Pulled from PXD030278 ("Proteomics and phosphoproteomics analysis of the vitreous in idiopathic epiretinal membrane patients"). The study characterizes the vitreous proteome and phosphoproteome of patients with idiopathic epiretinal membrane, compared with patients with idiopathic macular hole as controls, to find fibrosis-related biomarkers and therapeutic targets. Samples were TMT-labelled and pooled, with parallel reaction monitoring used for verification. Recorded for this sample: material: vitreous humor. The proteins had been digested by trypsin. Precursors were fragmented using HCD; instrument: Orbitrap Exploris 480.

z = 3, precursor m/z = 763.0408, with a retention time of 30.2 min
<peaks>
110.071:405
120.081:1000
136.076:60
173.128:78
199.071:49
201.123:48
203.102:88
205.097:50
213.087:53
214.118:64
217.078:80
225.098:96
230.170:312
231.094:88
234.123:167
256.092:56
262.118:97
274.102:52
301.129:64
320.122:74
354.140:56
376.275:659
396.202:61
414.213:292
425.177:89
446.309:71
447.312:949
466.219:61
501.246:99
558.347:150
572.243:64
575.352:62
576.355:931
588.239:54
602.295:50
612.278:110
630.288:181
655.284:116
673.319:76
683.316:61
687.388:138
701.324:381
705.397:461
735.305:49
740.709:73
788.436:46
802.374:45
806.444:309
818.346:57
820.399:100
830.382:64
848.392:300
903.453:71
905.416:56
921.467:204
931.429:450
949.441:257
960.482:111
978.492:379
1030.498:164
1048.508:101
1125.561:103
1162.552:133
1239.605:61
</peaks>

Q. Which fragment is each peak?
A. 376.275 [y1], 447.312 [y2], 576.355 [y3], 705.397 [y4], 806.444 [y5], 921.467 [y6], 978.492 [y7], 1125.561 [y8], 1239.605 [y9], 414.213 [b3], 501.246 [b4], 630.288 [b5], 701.324 [b6], 848.392 [b7], 949.441 [b8], 1048.508 [b9], 1162.552 [b10], 558.347 [y3-18], 687.388 [y4-18], 788.436 [y5-18], 903.453 [y6-18], 960.482 [y7-18], 396.202 [b3-18], 612.278 [b5-18], 683.316 [b6-18], 830.382 [b7-18], 931.429 [b8-18], 466.219 [b8-18(2+)], 1030.498 [b9-18], 602.295 [a5], 820.399 [a7], 173.128 [internal TV-28], 201.123 [internal TV], 205.097 [internal FG], 214.118 [internal VN], 225.098 [internal HS], 234.123 [internal NF-28], 256.092 [internal GDT-18], 262.118 [internal NF], 274.102 [internal GDT], 301.129 [internal YH], 320.122 [internal FGD], 354.140 [internal HSE], 425.177 [internal HSEA], 110.071 [H immonium], 120.081 [F immonium], 136.076 [Y immonium], 230.170 [tag ion]

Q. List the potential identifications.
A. LYHSEAFTVNFGDTEEAK[+229.1629]
Assignment confidence: 0.99